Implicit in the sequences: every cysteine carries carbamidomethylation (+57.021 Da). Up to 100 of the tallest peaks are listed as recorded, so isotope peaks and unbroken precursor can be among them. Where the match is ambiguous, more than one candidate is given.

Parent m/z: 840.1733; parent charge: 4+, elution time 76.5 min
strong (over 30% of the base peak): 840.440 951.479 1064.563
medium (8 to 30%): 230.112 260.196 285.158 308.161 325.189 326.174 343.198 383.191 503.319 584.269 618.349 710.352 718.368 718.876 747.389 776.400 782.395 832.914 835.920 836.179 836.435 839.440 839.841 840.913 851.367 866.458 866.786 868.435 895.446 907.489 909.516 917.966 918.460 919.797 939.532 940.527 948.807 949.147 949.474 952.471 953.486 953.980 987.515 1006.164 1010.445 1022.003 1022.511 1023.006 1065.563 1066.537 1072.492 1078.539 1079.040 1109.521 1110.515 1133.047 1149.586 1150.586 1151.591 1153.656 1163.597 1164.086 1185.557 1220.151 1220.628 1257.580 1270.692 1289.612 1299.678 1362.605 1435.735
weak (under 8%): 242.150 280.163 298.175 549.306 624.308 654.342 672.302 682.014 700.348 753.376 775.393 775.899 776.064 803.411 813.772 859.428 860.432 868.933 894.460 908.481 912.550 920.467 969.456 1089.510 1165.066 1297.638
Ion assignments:
* 260.196 = y2+ +LK
* 503.319 = y5+ +GSV
* 618.349 = y6+ +D
* 747.389 = y7+ +E
* 894.460 = y8+ +F
* 951.479 = y9+ +G
* 1064.563 = y10+ +L
* 654.342 = y12++ +DK
* 1435.735 = y13+ +Q
* 718.368 = y13++
* 775.393 = y14++ +N
* 832.914 = y15++ +N[+0.9840]
* 868.435 = y16++ +A
* 917.966 = y17++ +V
* 953.486 = y18++ +A
* 1022.003 = y19++ +H
* 1078.539 = y20++ +I
* 1163.597 = y22++ +GL
* 776.064 = y22+++
* 1220.151 = y23++ +I
* 813.772 = y23+++
* 1270.692 = y24++ +T
* 866.458 = y25+++ +G
* 919.797 = y26+++ +C
* 948.807 = y27+++ +S
* 230.112 = b2+ +QT
* 343.198 = b3+ +I
* 1089.510 = b11+
* 859.428 = y16-H2O++
* 325.189 = b3-H2O+
* 326.174 = b3-NH3+
* 383.191 = b4-NH3+
* 584.269 = b6-NH3+
* 1072.492 = b11-NH3+
* 1185.557 = b12-NH3+
* 1297.638 = b13-H2O+
* 753.376 = b15-H2O++
* 803.411 = b16-NH3++
* 835.920 = parent-NH3++++
* 242.150 = internal-AVA
* 285.158 = internal-IGN
* 718.876 = y13++ 13C
* 775.899 = y14++ 13C
* 776.400 = y22+++ 13C
* 836.179 = parent-NH3++++ 13C
* 836.435 = parent-NH3++++ 13C2
* 866.786 = y25+++ 13C
* 868.933 = y16++ 13C
* 918.460 = y17++ 13C
* 949.147 = y27+++ 13C
* 949.474 = y27+++ 13C2
* 953.980 = y18++ 13C
* 1022.511 = y19++ 13C
* 1023.006 = y19++ 13C2
* 1065.563 = y10+ 13C
* 1079.040 = y20++ 13C
Proposed peptides: {"QTIGNSCGTIGLIHAVAN[+0.9840]NQDKLGFEDGSVLK": 0.60, "QTIGNSCGTIGLIHAVANN[+0.9840]QDKLGFEDGSVLK": 0.35}
These differ only in where the modification sits.
Protein match: Ubiquitin carboxyl-terminal hydrolase isozyme L1 (UCHL1, P09936)

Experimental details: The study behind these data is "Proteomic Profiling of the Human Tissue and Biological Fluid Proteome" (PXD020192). Organism(s): Homo sapiens. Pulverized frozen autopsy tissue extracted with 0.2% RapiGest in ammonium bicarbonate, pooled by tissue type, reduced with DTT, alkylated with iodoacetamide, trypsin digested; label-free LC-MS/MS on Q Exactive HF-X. Conditions of this sample: material: medulla oblongata; clinical group: normal. Proteins were cut into peptides with trypsin. Frag. method: HCD.